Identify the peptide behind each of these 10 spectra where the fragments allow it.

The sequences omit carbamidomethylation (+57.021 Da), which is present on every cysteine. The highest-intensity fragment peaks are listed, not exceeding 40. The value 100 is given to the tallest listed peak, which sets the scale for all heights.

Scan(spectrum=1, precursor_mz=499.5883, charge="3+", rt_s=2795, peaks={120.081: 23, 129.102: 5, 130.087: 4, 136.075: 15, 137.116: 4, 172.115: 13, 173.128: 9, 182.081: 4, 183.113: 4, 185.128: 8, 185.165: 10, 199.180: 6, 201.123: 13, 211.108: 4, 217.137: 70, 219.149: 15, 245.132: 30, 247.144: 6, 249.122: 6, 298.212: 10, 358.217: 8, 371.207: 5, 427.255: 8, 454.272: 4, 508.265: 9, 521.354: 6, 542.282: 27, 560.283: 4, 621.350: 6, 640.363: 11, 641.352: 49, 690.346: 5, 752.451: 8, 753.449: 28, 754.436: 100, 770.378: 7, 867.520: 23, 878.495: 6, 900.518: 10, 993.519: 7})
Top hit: VQEFDSGLLHWR[+10.0083]
Confidence in the match: probable, 90%
Modified residues: a heavy SILAC label on R12
Monoisotopic mass: 1495.7447 Da
Backbone bonds with an ion: 6 of 11
Protein's organism: Homo sapiens
Observed mass: 1495.743 Da
Peak labels: [(120.081, "F immonium"), (508.265, "y3"), (185.128, "y1"), (993.519, "y8"), (878.495, "y7"), (621.350, "y4"), (371.207, "y2"), (690.346, "y11-H2O++"), (211.108, "b2-NH3")]

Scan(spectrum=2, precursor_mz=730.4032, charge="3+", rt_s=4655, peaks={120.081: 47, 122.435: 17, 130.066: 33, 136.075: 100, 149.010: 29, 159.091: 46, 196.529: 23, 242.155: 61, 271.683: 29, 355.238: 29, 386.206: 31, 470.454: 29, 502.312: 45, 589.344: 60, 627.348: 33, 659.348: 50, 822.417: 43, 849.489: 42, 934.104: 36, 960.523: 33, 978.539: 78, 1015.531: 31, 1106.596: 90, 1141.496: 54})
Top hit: LQSVQALTEIQEFISFISK[+8.0142]
Confidence in the match: probable, 90%
Modified residues: a heavy SILAC label on K19
Monoisotopic mass: 2188.1871 Da
Backbone bonds with an ion: 8 of 18
Protein's organism: Homo sapiens
Observed mass: 2188.188 Da
Peak labels: [(1106.596, "y9"), (978.539, "y8"), (242.155, "b2"), (589.344, "y5"), (120.081, "F immonium"), (502.312, "y4"), (849.489, "y7"), (960.523, "y8-H2O"), (627.348, "b6"), (386.206, "int SVQA"), (355.238, "y3")]

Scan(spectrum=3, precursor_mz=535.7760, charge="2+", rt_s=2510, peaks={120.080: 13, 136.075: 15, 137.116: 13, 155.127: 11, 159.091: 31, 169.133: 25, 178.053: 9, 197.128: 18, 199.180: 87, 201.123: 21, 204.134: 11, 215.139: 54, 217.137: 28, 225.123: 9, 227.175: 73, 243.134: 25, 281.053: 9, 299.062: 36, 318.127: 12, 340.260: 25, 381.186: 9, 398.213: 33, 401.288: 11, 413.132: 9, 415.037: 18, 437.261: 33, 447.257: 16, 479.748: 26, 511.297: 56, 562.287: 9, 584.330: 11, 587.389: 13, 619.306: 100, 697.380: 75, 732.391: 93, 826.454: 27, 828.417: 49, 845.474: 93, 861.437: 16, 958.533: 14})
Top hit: ELMWLNEK[+8.0142]
Confidence in the match: secure, 99%
Modified residues: a heavy SILAC label on K8
Monoisotopic mass: 1069.5358 Da
Backbone bonds with an ion: 5 of 7
Protein's organism: Homo sapiens
Observed mass: 1069.537 Da
Peak labels: [(697.380, "y5"), (511.297, "y4"), (215.139, "a2"), (828.417, "y6"), (398.213, "y3"), (159.091, "W immonium"), (243.134, "b2"), (137.116, "y1-H2O"), (155.127, "y1"), (381.186, "y3-NH3"), (225.123, "b2-H2O")]

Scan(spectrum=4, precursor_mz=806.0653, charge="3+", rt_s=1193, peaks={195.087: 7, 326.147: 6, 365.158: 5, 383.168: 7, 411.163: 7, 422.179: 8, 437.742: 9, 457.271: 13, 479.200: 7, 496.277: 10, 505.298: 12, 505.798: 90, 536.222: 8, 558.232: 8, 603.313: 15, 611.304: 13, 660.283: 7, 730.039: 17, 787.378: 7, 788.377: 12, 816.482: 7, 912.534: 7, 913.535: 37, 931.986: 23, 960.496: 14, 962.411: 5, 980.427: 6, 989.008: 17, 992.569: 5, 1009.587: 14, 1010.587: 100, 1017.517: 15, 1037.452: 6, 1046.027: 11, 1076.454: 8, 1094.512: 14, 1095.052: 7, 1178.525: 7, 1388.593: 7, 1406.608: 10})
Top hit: GGGGPGGGGPGGGSAGGPSQPPGGGGPGIR[+10.0083]K[+8.0142]
Confidence in the match: probable, 90%
Modified residues: a heavy SILAC label on R30 and a heavy SILAC label on K31
Monoisotopic mass: 2415.1758 Da
Backbone bonds with an ion: 9 of 30
Protein's organism: Homo sapiens
Observed mass: 2415.174 Da
Peak labels: [(1010.587, "y11"), (505.798, "y11++"), (913.535, "y10"), (931.986, "y22++"), (989.008, "y24++"), (1017.517, "y25++"), (960.496, "y23++"), (457.271, "y10++"), (1046.027, "y26++"), (1406.608, "b20"), (536.222, "b9-H2O"), (1076.454, "b17-H2O"), (422.179, "b7-H2O"), (1388.593, "b20-H2O"), (383.168, "b6"), (816.482, "y9"), (479.200, "b8-H2O"), (326.147, "b5"), (980.427, "b15"), (365.158, "b6-H2O"), (962.411, "b15-H2O")]

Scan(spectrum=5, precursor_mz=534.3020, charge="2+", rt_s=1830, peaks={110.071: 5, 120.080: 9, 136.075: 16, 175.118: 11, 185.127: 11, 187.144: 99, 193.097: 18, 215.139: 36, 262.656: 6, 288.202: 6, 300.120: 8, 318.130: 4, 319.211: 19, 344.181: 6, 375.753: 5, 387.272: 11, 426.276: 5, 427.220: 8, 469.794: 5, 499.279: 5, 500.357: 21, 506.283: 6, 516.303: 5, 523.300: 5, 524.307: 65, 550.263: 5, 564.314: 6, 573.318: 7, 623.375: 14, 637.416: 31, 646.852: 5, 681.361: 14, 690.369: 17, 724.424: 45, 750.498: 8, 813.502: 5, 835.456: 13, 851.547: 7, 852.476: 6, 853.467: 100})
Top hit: TLETVPLER[+10.0083]
Confidence in the match: secure, 99%
Modified residues: a heavy SILAC label on R9
Monoisotopic mass: 1066.5898 Da
Backbone bonds with an ion: 5 of 8
Protein's organism: Homo sapiens
Observed mass: 1066.589 Da
Peak labels: [(853.467, "y7"), (187.144, "a2"), (524.307, "y4"), (724.424, "y6"), (215.139, "b2"), (623.375, "y5"), (835.456, "y7-H2O"), (185.127, "y1"), (427.220, "b4-H2O"), (344.181, "b3"), (262.656, "y4++")]

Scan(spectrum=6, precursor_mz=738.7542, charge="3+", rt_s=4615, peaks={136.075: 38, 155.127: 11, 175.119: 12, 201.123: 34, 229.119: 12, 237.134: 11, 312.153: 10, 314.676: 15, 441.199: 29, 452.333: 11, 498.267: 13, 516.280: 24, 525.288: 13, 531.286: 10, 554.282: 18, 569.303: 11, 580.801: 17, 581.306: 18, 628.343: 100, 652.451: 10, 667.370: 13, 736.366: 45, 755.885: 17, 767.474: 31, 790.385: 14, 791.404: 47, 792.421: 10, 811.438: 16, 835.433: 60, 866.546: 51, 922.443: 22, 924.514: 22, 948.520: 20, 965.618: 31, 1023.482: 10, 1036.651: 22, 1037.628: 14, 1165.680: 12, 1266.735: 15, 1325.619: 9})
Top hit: VHAELADVLTEAVVDSILAIK[+8.0142]
Confidence in the match: secure, 99%
Modified residues: a heavy SILAC label on K21
Monoisotopic mass: 2213.2398 Da
Backbone bonds with an ion: 12 of 20
Protein's organism: Homo sapiens
Observed mass: 2213.241 Da
Peak labels: [(835.433, "b8"), (866.546, "y8"), (736.366, "b7"), (201.123, "int SI"), (965.618, "y9"), (767.474, "y7"), (516.280, "b10-H2O++"), (1036.651, "y10"), (948.520, "b9"), (581.306, "b11-H2O++ 13C"), (580.801, "b11-H2O++"), (1266.735, "y12"), (525.288, "b10++"), (1165.680, "y11"), (237.134, "b2"), (452.333, "y4"), (155.127, "y1"), (652.451, "y6")]

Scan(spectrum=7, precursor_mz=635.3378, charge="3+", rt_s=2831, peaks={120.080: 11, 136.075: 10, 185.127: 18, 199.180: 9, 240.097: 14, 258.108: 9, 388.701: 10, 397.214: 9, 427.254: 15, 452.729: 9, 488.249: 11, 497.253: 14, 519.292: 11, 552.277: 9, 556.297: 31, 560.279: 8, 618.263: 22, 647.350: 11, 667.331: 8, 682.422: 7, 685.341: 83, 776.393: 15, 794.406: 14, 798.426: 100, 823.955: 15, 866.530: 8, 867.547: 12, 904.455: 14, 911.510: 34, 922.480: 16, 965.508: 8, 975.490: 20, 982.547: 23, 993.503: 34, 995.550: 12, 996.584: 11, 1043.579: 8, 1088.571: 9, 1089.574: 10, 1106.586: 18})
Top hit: EQLR[+10.0083]QEQALLEEIER[+10.0083]
Confidence in the match: secure, 99%
Modified residues: a heavy SILAC label on R4 and a heavy SILAC label on R15
Monoisotopic mass: 1902.9914 Da
Backbone bonds with an ion: 9 of 14
Protein's organism: Homo sapiens
Observed mass: 1902.992 Da
Peak labels: [(798.426, "y6"), (685.341, "y5"), (911.510, "y7"), (993.503, "b8"), (556.297, "y4"), (982.547, "y8"), (975.490, "b8-H2O"), (185.127, "y1"), (1106.586, "b9"), (427.254, "y3"), (823.955, "y13++"), (776.393, "b6-H2O"), (794.406, "b6"), (240.097, "b2-H2O"), (904.455, "b7-H2O"), (497.253, "b8++"), (647.350, "b5-H2O"), (488.249, "b8-H2O++"), (519.292, "b4-H2O"), (388.701, "b6-H2O++"), (1089.574, "b9-H2O 13C"), (452.729, "b7-H2O++"), (258.108, "b2"), (1088.571, "b9-H2O"), (552.277, "int R[+10.0083]QEQ"), (667.331, "y5-H2O"), (965.508, "a8")]

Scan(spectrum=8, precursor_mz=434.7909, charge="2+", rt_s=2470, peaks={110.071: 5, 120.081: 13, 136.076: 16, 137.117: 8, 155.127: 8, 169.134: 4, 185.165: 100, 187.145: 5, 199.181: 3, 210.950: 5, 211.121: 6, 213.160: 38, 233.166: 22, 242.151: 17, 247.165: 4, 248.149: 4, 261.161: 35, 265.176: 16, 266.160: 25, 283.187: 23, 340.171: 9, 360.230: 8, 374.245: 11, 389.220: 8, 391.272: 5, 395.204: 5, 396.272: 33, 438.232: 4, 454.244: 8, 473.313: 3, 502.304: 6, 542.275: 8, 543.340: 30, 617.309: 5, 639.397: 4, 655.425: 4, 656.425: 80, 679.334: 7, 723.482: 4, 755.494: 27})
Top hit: IVLFLQK[+8.0142]
Confidence in the match: secure, 99%
Modified residues: a heavy SILAC label on K7
Monoisotopic mass: 867.5673 Da
Backbone bonds with an ion: 6 of 6
Protein's organism: Homo sapiens
Observed mass: 867.567 Da
Peak labels: [(185.165, "a2"), (656.425, "y5"), (213.160, "b2"), (261.161, "int LF"), (396.272, "y3"), (543.340, "y4"), (755.494, "y6"), (266.160, "y2-NH3"), (283.187, "y2"), (233.166, "int LF-CO"), (242.151, "int LQ"), (265.176, "y2-H2O"), (120.081, "F immonium"), (374.245, "int LFL"), (360.230, "int VLF"), (155.127, "y1"), (137.117, "y1-H2O"), (389.220, "int FLQ"), (502.304, "int LFLQ"), (639.397, "y5-NH3"), (473.313, "b4")]

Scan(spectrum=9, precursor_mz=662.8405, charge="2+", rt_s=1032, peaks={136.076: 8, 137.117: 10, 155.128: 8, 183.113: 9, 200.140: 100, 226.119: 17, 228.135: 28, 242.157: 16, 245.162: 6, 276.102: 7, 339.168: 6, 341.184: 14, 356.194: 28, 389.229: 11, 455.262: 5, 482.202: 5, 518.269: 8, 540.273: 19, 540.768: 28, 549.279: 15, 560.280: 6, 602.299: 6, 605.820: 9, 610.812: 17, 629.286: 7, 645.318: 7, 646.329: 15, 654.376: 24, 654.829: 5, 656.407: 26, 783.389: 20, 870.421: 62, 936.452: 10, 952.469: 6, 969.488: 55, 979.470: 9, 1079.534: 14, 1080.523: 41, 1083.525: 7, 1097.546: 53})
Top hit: NIQVSHQEFSK[+8.0142]
Confidence in the match: secure, 99%
Modified residues: a heavy SILAC label on K11
Monoisotopic mass: 1323.6663 Da
Backbone bonds with an ion: 10 of 10
Protein's organism: Homo sapiens
Observed mass: 1323.666 Da
Peak labels: [(200.140, "a2"), (870.421, "y7"), (969.488, "y8"), (1097.546, "y9"), (1080.523, "y9-NH3"), (356.194, "b3"), (540.768, "y9-NH3++"), (228.135, "b2"), (783.389, "y6"), (540.273, "y9-H2O++"), (242.157, "y2"), (646.329, "y5"), (549.279, "y9++"), (1079.534, "y9-H2O"), (389.229, "y3"), (137.117, "y1-H2O"), (936.452, "b8"), (605.820, "y10++"), (155.128, "y1"), (518.269, "y4"), (1083.525, "b9"), (339.168, "b3-NH3"), (952.469, "y8-NH3"), (455.262, "b4"), (482.202, "int SHQE")]

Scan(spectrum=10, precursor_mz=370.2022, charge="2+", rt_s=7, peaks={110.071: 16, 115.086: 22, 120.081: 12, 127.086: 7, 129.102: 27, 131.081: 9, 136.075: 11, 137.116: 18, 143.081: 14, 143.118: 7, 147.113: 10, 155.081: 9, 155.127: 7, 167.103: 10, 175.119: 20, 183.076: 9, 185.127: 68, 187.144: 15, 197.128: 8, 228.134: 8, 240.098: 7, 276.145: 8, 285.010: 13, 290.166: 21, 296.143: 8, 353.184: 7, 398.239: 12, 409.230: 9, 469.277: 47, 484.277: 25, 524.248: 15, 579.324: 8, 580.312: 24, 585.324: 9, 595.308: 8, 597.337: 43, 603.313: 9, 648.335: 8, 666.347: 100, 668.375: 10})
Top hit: ASPGLER[+10.0083]
Confidence in the match: outside chance, 30%
Observed mass: 738.390 Da
Peak labels: [(185.127, "y1"), (484.277, "y4"), (131.081, "a2"), (228.134, "a3")]

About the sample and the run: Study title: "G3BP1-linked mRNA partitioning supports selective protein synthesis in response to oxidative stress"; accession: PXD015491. The origin of the sample is Homo sapiens. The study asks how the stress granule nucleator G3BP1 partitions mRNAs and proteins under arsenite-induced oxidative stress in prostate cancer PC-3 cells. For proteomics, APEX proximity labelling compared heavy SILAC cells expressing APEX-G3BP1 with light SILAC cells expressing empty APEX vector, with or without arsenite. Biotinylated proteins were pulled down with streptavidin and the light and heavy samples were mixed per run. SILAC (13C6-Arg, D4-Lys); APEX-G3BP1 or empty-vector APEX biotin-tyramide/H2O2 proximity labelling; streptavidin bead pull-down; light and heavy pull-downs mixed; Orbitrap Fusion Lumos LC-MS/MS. Proteins were subjected to digestion with trypsin. Instrument: Orbitrap Fusion Lumos, HCD.